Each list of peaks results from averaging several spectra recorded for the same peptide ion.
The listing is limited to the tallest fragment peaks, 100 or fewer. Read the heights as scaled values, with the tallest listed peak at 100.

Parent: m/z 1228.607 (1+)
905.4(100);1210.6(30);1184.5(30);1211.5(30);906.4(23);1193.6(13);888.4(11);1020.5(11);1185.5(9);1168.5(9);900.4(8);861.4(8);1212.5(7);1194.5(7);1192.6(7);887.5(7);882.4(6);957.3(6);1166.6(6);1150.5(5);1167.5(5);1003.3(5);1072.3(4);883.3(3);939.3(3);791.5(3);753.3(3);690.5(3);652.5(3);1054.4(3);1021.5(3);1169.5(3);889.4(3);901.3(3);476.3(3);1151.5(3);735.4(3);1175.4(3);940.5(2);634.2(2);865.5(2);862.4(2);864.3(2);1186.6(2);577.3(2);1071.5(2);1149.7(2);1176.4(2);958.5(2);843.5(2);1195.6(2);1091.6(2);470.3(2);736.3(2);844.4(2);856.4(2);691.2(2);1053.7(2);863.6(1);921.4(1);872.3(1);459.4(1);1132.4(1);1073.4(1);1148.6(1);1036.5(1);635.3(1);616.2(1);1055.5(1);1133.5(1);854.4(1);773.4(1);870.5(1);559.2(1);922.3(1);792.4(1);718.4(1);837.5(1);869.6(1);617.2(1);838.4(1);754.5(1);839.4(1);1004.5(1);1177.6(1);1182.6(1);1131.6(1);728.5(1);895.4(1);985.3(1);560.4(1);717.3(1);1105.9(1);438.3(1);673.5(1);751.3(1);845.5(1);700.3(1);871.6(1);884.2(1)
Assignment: HADNTLTFGPR
Conf.: high, 99%
Also possible: none
PTMs: none
Share of listed intensity explained: 40%
From protein: Large ribosomal subunit protein uL6 (rplF, P0AG55)
Location: 45-55
Protein's organism: Escherichia coli
Order not fixed by the main ion series: H1-A2, N4-F8, G9-R11
Fragment ions: 905.4 -> y8 | 1020.5 -> y9 | 900.4 -> b8 | 888.4 -> y8-NH3 | 1210.6 -> prec-H2O | 889.4 -> y8-NH3 iso1 | 901.3 -> b8 iso1 | 906.4 -> y8 iso1 | 1021.5 -> y9 iso1

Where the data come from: Sampled organism(s): Escherichia coli. The experiment used CID for fragmentation. Fragment m/z values are accurate only to about 0.5.